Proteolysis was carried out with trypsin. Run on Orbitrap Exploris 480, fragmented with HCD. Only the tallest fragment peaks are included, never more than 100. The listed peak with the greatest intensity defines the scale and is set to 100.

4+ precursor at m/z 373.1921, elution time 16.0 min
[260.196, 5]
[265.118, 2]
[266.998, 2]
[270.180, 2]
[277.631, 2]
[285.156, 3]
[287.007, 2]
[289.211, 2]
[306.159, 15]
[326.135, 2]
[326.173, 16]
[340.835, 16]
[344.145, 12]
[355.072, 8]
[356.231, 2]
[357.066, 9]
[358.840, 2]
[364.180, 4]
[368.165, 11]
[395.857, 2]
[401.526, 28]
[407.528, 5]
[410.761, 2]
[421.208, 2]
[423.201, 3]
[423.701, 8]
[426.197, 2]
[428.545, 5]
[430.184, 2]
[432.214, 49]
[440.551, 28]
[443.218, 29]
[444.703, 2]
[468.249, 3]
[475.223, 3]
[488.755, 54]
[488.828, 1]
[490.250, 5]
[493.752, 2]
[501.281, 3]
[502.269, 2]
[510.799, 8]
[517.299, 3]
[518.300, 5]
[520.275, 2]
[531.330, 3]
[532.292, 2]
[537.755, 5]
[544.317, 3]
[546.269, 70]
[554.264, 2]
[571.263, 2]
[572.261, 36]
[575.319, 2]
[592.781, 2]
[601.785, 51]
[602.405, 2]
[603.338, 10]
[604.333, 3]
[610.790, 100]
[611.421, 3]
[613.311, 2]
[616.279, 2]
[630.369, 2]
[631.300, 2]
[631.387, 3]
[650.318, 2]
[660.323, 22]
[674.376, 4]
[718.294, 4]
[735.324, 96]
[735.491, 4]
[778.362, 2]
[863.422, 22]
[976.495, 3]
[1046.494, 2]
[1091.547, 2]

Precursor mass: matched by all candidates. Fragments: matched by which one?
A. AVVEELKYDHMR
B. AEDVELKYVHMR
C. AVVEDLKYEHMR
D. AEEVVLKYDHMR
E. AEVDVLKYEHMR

(C)
The number of matched b and y ions is 9 for A, 2 for B, 16 for C, 2 for D and 10 for E.

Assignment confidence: 0.99
Matched peaks:
b3	270.180
y4-H2O++	277.631
y2	306.159
int(VED-H2O)	326.135
y7+++	326.173
int(VED)	344.145
y5++	368.165
y9+++	407.528
int(KYE)	421.208
y6-NH3++	423.701
y6++	432.214
y10+++	440.551
y3	443.218
y7++	488.755
int(DLKY)	520.275
y8-NH3++	537.755
y8++	546.269
y4	572.261
y9-H2O++	601.785
y9++	610.790
y10++	660.323
y5-NH3	718.294
y5	735.324
y6	863.422
y7	976.495